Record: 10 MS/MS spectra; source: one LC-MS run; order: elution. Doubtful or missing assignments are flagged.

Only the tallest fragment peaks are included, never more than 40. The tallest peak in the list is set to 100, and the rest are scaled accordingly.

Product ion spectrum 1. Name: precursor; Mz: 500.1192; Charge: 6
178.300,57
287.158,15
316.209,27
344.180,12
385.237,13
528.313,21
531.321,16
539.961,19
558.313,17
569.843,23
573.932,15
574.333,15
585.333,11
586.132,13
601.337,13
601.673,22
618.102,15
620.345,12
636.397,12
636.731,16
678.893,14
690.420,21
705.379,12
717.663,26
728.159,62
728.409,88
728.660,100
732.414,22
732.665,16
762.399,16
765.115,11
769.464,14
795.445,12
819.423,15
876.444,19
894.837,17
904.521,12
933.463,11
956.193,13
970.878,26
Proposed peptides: not identified

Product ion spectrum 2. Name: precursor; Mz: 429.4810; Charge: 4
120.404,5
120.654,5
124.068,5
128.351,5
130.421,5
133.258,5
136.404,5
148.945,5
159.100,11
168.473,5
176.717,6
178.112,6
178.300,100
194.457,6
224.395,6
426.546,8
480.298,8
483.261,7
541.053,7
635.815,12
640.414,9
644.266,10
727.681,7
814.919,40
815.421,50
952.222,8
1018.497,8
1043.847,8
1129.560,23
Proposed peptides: unknown

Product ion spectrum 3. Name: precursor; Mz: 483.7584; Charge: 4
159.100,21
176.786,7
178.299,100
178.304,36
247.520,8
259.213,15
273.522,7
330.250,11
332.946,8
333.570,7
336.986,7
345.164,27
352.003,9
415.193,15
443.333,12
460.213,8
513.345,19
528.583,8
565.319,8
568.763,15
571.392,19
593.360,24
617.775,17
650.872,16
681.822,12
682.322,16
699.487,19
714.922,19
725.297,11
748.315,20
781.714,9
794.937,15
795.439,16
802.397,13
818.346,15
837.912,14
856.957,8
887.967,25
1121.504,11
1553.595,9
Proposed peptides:
1) KLALQKNVIC(+57.02)DKC(+57.02)EGR	near certain, 99%
Fragment assignments: 159.100 -> z1 | 259.213 -> c2 | 330.250 -> c3 | 345.164 -> z3 | 443.333 -> c4 | 513.345 -> c9++ | 571.392 -> c5 | 593.360 -> c10++ | 617.775 -> z10++ | 650.872 -> c11++ | 681.822 -> z11++ | 682.322 -> z11++ M+1 | 699.487 -> c6 | 714.922 -> c12++ | 748.315 -> z6 | 794.937 -> c13++ | 795.439 -> c13++ M+1 | 802.397 -> z13++ | 837.912 -> z14++ | 887.967 -> c15++ | 1121.504 -> z9+H

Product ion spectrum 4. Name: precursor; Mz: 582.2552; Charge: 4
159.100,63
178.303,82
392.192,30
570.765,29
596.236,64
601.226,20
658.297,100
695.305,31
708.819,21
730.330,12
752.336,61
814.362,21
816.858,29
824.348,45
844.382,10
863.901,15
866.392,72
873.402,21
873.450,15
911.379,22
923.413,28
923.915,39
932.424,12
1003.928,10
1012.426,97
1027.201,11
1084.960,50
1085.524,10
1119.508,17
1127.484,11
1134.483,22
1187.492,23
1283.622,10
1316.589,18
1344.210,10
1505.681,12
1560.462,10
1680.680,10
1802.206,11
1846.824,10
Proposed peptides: no peptide assigned

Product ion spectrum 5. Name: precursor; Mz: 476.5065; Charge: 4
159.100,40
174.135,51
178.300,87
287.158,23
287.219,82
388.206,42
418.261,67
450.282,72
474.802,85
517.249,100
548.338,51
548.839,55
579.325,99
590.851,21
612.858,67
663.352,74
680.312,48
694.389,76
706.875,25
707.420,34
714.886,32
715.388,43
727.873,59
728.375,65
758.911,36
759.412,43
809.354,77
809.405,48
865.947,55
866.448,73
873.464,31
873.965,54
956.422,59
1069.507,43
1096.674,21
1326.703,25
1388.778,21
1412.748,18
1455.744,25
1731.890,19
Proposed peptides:
1) RLYEKKIFEYETQR	near certain, 99%
Fragment assignments: 159.100 -> z1 | 174.135 -> c1 | 287.158 -> z2 | 287.219 -> c2 | 388.206 -> z3 | 418.261 -> c6++ | 450.282 -> c3 | 474.802 -> c7++ | 517.249 -> z4 | 548.338 -> c8++ | 548.839 -> c8++ M+1 | 579.325 -> c4 | 612.858 -> c9++ | 663.352 -> z10++ | 680.312 -> z5 | 694.389 -> c10++ | 707.420 -> c5 | 727.873 -> z11++ | 728.375 -> z11++ M+1 | 758.911 -> c11++ | 759.412 -> c11++ M+1 | 809.354 -> z6 | 809.405 -> z12++ | 865.947 -> z13++ | 866.448 -> z13++ M+1 | 873.464 -> c13++ | 873.965 -> c13++ M+1 | 956.422 -> z7 | 1069.507 -> z8 | 1326.703 -> z10+H | 1455.744 -> z11+H | 1731.890 -> z13+H

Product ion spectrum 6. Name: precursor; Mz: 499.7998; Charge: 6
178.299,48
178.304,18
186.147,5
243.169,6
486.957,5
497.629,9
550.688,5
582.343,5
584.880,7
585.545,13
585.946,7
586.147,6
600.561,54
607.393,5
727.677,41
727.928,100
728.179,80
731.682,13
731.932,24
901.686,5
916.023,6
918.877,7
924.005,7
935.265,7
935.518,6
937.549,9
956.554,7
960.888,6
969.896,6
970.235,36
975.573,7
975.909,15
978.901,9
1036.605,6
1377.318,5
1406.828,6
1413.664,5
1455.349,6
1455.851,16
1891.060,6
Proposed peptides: unknown

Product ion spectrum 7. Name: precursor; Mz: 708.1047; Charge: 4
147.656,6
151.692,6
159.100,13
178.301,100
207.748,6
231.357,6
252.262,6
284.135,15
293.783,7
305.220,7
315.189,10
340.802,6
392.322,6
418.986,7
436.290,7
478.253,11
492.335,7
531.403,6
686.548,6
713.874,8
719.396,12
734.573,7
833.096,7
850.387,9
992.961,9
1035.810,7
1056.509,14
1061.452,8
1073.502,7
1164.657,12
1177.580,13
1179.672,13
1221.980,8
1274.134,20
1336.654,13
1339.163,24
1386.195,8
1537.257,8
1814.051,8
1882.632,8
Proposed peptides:
1) HEDAQKAVDEMNGKELNGKQIYVGR	very likely, 90%
Fragment assignments: 159.100 -> z1 | 284.135 -> c2 | 315.189 -> z3 | 478.253 -> z4 | 719.396 -> z6 | 850.387 -> c15++ | 1056.509 -> c19++ | 1274.134 -> z23++ | 1336.654 -> c24++

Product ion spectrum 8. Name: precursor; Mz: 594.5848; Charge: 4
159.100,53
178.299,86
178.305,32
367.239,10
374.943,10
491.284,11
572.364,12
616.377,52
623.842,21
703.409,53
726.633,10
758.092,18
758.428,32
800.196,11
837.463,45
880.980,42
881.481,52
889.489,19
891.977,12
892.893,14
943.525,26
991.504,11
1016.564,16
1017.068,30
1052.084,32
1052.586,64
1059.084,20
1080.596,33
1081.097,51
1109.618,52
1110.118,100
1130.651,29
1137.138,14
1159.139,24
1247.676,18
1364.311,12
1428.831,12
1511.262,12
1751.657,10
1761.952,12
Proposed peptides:
1) SIGAAAKSQVISNAKNTVQGFKR	very likely, 90%
Fragment assignments: 159.100 -> z1 | 491.284 -> z4 | 616.377 -> c7 | 623.842 -> z11++ | 703.409 -> c8 | 758.092 -> z22+++ | 758.428 -> z22+++ M+1 | 837.463 -> z15++ | 880.980 -> z16++ | 881.481 -> z16++ M+1 | 943.525 -> c19++ | 1109.618 -> c22++ | 1110.118 -> c22++ M+1 | 1130.651 -> c12 | 1761.952 -> z16+H

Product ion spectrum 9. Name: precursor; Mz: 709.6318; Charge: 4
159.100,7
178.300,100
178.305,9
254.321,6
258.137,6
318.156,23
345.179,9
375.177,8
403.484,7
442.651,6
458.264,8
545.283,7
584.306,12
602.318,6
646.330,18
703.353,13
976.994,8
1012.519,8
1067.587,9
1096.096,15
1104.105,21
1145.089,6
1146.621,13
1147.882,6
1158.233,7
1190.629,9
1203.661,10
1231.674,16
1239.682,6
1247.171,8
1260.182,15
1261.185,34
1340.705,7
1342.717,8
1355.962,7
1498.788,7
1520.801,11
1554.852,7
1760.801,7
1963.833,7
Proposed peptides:
1) HYGGLTGLNKAETAAKHGEAQVKIWR	very likely, 90%
Fragment assignments: 159.100 -> z1 | 318.156 -> c2 | 345.179 -> z2 | 375.177 -> c3 | 458.264 -> z3 | 545.283 -> c5 | 646.330 -> c6 | 703.353 -> c7 | 976.994 -> c19++ | 1012.519 -> c20++ | 1067.587 -> z19++ | 1096.096 -> z20++ | 1146.621 -> z21++ | 1231.674 -> z23++ | 1260.182 -> z24++

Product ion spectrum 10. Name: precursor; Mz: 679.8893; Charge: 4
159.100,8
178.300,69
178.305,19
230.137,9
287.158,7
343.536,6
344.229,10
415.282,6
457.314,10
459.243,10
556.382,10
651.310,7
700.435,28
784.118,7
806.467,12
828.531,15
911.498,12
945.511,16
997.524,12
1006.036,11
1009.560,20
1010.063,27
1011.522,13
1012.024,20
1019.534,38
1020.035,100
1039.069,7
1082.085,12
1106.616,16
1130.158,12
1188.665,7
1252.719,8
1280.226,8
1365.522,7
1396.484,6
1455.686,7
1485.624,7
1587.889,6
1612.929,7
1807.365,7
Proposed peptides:
1) TPKIVSGKDYNVTANSKLVIITAGAR	very likely, 90%
Fragment assignments: 159.100 -> z1 | 230.137 -> z2 | 287.158 -> z3 | 344.229 -> c3 | 457.314 -> c4 | 459.243 -> z5 | 556.382 -> c5 | 700.435 -> c7 | 806.467 -> z16++ | 828.531 -> c8 | 945.511 -> z18++ | 1009.560 -> z19++ | 1010.063 -> z19++ M+1 | 1106.616 -> c10 | 1130.158 -> c21++ | 1280.226 -> c25++ | 1612.929 -> z16+H

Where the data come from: Biological source: Homo sapiens. The study develops sample preparation that preserves labile ester-linked modifications to detect aspartate/glutamate mono-ADP-ribosylation by PARP1 and its removal by PARG. These runs are mono-ADP-ribose peptide enrichments (AbD43647 antibody) from H2O2-treated HPF1 knockout U2OS cells, prepared as whole cell lysate or nuclear soluble fraction and acquired with HCD- or ETD-based methods. The sample: strain: U2OS; material: cells; genotype: HPF1 knockout; treatment: hydrogen peroxide; dose: 2 mM; time: 10 min; extract: whole cell lysate, mono-ADP-ribose peptide enrichment. The peptides result from digestion with trypsin. Instrument used: Orbitrap Fusion Lumos. Fragmentation used: ETD.